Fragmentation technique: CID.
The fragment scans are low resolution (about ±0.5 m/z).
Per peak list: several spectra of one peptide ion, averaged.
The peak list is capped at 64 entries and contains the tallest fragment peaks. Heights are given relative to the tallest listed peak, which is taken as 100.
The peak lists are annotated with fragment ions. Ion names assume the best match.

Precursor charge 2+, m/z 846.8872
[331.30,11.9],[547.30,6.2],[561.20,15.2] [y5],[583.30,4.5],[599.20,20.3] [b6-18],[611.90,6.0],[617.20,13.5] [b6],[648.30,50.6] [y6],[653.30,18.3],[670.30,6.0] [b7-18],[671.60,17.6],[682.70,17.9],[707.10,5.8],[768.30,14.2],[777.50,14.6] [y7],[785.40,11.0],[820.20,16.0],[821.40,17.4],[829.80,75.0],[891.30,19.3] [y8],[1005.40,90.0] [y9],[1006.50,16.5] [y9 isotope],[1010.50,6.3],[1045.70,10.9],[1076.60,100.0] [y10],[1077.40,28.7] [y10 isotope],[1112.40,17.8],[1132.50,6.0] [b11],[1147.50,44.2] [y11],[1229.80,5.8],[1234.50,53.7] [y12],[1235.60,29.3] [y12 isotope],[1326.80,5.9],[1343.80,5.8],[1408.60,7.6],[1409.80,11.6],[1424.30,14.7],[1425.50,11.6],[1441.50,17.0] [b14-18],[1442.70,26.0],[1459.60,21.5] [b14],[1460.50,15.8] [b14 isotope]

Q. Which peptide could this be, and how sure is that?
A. SNEQSAANNESDLVSK
Estimated confidence: near certain, 99%
Not ruled out: none